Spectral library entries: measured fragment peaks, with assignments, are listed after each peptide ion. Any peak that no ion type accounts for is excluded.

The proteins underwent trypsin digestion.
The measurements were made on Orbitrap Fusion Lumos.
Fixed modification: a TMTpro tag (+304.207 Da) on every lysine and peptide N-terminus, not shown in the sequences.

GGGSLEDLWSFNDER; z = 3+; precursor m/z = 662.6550
  120.080 98 F immonium
  159.091 456 W immonium
  245.076 113 internal-ED
  304.161 407 y2
  358.160 94 internal-LED
  533.230 123 y4
  545.299 122 b4-H2O
  563.309 495 b4
  676.395 349 b5
  680.300 278 y5
  767.333 692 y6
  805.437 127 b6
  920.465 999 b7
  953.409 367 y7
  1033.543 169 b8
Est. probability: 99%

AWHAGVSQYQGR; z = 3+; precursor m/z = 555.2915
  110.071 446 H immonium
  305.215 237 whole tag
  348.256 279 a1
  350.200 609 b3(2+)
  376.254 643 b1
  385.717 256 b4(2+)
  414.228 442 b5(2+)
  562.332 711 b2
  651.319 124 y5
  738.348 586 y6
  894.445 999 y8
  965.479 922 y9
Est. probability: 99%

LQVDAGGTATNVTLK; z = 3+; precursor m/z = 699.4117
  214.118 36 internal-NV
  215.102 43 internal-VD
  216.097 106 internal-TN
  269.124 97 internal-ATN-H2O
  287.134 47 internal-ATN
  297.155 33 internal-TNV-H2O
  305.214 68 whole tag
  315.165 44 internal-TNV
  343.160 29 internal-QVD
  390.303 31 a1
  418.298 211 b1
  451.319 862 y1
  546.356 419 b2
  564.403 538 y2
  645.424 248 b3
  647.440 37 y3-H2O
  665.451 999 y3
  760.451 497 b4
  764.518 161 y4
  803.491 20 a5
  831.488 322 b5
  861.537 34 y5-NH3
  878.561 106 y5
  888.509 195 b6
  917.537 11 a7
  945.530 240 b7
  962.585 27 y6-NH3
  979.608 66 y6
  1018.586 26 a8
  1028.568 96 b8-H2O
  1046.578 142 b8
  1050.643 17 y7
  1099.607 40 b9-H2O
  1117.617 85 b9
  1200.658 27 b10-H2O
  1218.662 36 b10
  1332.712 31 b11
Est. probability: 99%

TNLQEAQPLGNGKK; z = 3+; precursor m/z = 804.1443
  258.108 73 internal-QE
  305.214 199 whole tag
  406.262 247 b1
  451.319 364 y1
  470.826 124 y3(2+)
  520.305 589 b2
  527.847 102 y4(2+)
  556.357 258 y5(2+)
  605.394 162 a3
  633.389 660 b3
  661.426 999 y7(2+)
  716.944 134 y8-NH3(2+)
  733.452 72 a4
  760.971 73 y9(2+)
  761.447 576 b4
  798.473 292 parent-NH3(3+)
  862.496 65 a5
  871.532 85 internal-PLGNGK
  890.488 501 b5
  940.648 189 y3
  961.526 565 b6
  1054.695 121 y4
  1061.590 170 a7
  1089.584 832 b7
  1111.713 368 y5
  1224.792 115 y6
  1299.725 94 b9
  1321.844 789 y7
  1520.941 59 y9
  1521.944 74 y9 iso1
Est. probability: 99%

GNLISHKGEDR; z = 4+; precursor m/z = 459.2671
  110.071 114 H immonium
  175.119 146 y1
  225.098 45 internal-SH
  290.145 119 y2
  305.215 76 whole tag
  349.196 90 y6(3+)
  362.237 108 b1
  378.206 46 y7(3+)
  448.285 96 a2
  454.760 237 y5(2+)
  476.213 205 y4
  476.280 999 b2
  523.289 232 y6(2+)
  557.802 56 y7-H2O(2+)
  561.369 257 a3
  566.805 627 y7(2+)
  589.364 706 b3
  614.338 13 y8-H2O(2+)
  623.348 106 y8(2+)
  674.450 17 a4
  679.887 18 y9(2+)
  702.447 66 b4
  771.470 34 b5-H2O
  789.478 60 b5
Est. probability: 99%